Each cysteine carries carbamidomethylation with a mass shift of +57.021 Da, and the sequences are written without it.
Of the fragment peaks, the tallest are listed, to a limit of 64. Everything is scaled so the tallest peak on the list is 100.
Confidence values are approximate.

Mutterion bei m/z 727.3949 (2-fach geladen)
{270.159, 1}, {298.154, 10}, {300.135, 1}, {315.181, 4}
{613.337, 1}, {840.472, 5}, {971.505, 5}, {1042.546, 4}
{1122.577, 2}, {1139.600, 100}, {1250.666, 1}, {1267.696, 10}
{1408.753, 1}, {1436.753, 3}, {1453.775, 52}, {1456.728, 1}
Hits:
1. WKPAMINNQPVR [99%]
Theoretical neutral mass: 1452.7660 Da
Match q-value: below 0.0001
Residues the ladder does not order: I6-N7, N8-R12
Fragment assignments:
m/z 298.154: b2-NH3
m/z 315.181: b2
m/z 613.337: y5
m/z 840.472: y7
m/z 971.505: y8
m/z 1042.546: y9
m/z 1122.577: y10-NH3
m/z 1139.600: y10
m/z 1250.666: y11-NH3
m/z 1267.696: y11
m/z 1453.775: precursor

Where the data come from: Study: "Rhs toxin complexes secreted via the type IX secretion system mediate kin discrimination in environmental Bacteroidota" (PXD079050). Taxon: Chryseobacterium nematophagum. Recorded for this sample: material: culture supernatant (secreted proteins); time: overnight culture; extract: TCA precipitation. Peptides were produced with trypsin as the protease. Which instrument? timsTOF HT.